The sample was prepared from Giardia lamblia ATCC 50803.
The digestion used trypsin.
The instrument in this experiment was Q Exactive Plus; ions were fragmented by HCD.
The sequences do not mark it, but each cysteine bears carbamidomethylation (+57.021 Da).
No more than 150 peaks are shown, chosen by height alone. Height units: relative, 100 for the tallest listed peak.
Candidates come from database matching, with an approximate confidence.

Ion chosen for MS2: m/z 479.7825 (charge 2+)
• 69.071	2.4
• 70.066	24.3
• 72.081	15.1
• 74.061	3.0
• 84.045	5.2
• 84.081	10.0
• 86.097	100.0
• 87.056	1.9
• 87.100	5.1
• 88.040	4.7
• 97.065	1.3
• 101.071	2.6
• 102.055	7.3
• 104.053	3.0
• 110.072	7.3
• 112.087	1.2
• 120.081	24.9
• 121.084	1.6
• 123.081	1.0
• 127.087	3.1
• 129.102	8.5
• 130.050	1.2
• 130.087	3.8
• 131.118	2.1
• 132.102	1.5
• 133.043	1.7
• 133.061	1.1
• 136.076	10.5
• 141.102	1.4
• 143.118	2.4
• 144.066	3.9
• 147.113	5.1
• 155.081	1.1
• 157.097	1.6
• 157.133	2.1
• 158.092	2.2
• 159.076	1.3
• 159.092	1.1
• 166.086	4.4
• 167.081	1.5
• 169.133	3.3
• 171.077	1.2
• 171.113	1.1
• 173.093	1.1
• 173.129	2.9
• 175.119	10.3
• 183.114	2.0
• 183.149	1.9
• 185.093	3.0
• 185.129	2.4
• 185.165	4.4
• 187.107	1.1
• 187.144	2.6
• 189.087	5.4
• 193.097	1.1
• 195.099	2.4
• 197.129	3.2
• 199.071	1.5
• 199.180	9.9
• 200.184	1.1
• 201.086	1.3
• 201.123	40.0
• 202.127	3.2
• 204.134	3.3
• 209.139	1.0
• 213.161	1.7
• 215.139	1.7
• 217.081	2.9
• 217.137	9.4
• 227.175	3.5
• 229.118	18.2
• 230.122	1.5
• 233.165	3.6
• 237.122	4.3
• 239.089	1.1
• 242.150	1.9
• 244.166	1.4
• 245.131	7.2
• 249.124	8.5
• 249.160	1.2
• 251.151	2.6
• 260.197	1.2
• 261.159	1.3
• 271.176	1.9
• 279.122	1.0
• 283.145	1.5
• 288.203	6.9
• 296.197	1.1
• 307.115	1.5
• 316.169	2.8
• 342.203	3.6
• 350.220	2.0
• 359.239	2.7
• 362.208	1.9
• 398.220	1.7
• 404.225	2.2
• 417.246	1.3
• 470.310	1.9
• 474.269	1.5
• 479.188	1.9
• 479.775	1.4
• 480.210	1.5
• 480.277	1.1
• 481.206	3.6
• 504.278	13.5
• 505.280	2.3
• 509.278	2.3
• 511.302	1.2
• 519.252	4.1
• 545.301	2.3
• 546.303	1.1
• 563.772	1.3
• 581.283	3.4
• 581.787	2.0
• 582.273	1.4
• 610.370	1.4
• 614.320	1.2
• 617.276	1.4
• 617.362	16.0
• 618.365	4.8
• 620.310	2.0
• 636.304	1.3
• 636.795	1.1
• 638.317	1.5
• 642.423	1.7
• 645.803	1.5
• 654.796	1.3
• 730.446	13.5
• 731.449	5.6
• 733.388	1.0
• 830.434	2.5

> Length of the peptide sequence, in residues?
A total of 8 residues.

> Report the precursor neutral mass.
With 1.00728 as the proton mass, (m/z − 1.00728) × 2 = 957.550 Da.

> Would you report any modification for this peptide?
None.

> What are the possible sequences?
DIIISELR - confident

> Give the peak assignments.
84.045 (imm(E-H2O)), 86.097 (imm(L/I)), 87.100 (imm(L/I) M+1), 88.040 (a1), 102.055 (imm(E)), 112.087 (imm(R-NH3)), 158.092 (y1-NH3), 175.119 (y1), 189.087 (internal SE-CO), 199.071 (internal SE-H2O), 199.180 (internal II-CO), 200.184 (internal II-CO M+1), 201.123 (a2), 202.127 (a2 M+1), 217.081 (internal SE), 227.175 (internal II), 229.118 (b2), 230.122 (b2 M+1), 271.176 (y2-NH3), 288.203 (y2), 342.203 (b3), 417.246 (y3), 504.278 (y4), 505.280 (y4 M+1), 617.362 (y5), 618.365 (y5 M+1), 730.446 (y6), 731.449 (y6 M+1)
Another precursor seems to contribute: LFLHVPTIDTQR, 3+, precursor 480.61. Ions: 261.159 (b2), 404.225 (y3), 511.302 (b4), 519.252 (y4), 610.370 (b5), 733.388 (y6), 830.434 (y7)